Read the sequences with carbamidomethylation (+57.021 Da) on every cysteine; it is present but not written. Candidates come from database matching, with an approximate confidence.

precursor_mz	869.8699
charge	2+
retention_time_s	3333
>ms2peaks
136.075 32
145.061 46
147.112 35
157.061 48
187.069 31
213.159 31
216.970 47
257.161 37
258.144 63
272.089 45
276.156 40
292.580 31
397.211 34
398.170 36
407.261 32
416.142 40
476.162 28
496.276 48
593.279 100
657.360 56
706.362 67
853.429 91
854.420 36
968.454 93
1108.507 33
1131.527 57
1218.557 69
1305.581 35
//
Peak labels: 593.279 -> y5, 968.454 -> y8, 853.429 -> y7, 1218.557 -> y10, 706.362 -> y6, 258.144 -> y2-H2O, 1131.527 -> y9, 145.061 -> b2, 276.156 -> y2, 416.142 -> b5-H2O, 1305.581 -> y11, 147.112 -> y1, 136.075 -> imm Y
Possible identities:
  SGSSDSSYDFLSTEEK: 99%
PTMs: none | Chemical formula: C72H107N17O33 | Calculated mass: 1737.7217 Da | Taxon: Homo sapiens | Observed mass: 1737.725 Da

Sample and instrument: The sample is from Homo sapiens. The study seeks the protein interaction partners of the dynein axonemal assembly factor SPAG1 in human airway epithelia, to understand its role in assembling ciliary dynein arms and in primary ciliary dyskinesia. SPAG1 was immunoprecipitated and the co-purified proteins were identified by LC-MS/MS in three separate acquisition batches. Digestion: trypsin. Precursors were fragmented using HCD; instrument: Q Exactive HF.